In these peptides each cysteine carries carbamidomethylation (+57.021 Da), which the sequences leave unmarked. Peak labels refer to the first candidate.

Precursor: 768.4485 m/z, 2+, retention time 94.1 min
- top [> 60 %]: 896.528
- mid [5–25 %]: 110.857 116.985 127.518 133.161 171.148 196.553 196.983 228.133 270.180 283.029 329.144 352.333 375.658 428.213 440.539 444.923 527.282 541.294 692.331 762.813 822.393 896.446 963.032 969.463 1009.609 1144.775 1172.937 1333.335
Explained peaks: a2+ at 171.148, internal VQ at 228.133, b3+ at 270.180, internal AEQ at 329.144, internal VAEQ at 428.213, b5+ at 527.282, y8+ at 896.528, y9+ at 1009.609
Top candidate: VVAEQIPQLVQGVR
Certainty: 0.60
Observed mass: 1534.882 Da

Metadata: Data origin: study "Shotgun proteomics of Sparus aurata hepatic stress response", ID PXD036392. Sample from Sparus aurata. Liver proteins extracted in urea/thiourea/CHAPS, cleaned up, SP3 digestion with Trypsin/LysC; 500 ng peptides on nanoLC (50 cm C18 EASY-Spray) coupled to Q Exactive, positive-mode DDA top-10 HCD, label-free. Experimental condition: material: liver; trial: overcrowding; time: 54 days. Digestion: trypsin. Measured on Q Exactive.